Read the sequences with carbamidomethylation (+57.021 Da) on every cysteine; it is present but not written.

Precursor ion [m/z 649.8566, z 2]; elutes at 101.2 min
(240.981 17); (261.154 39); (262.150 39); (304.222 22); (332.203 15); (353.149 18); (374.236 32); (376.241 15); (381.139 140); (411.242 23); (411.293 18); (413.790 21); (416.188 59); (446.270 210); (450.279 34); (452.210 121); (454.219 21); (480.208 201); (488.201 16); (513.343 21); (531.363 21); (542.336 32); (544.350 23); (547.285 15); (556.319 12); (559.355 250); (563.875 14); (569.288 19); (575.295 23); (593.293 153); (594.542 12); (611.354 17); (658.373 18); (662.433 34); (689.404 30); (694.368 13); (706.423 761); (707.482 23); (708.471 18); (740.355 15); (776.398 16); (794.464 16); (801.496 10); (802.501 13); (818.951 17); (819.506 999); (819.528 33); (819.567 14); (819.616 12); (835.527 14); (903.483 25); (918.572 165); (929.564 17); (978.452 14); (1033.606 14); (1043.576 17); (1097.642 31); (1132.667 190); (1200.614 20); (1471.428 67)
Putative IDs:
  RYCLFILSAR [0.85]
  none of these [0.15]
Mods: only the fixed ones | Mass error: +1.6 ppm | Matched intensity: 65% | Stretches of unproven order: R1-C3, L7-R10
What each peak is:
m/z 446.270: y4
m/z 559.355: y5
m/z 706.423: y6
m/z 819.506: y7
m/z 480.208: b3
m/z 593.293: b4
m/z 740.355: b5
m/z 542.336: y5-NH3
m/z 689.404: y6-NH3
m/z 801.496: y7-H2O
m/z 452.210: a3

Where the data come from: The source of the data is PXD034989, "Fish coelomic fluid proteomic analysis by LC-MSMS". Peptides were produced with trypsin as the protease. Acquisition instrument: timsTOF Pro.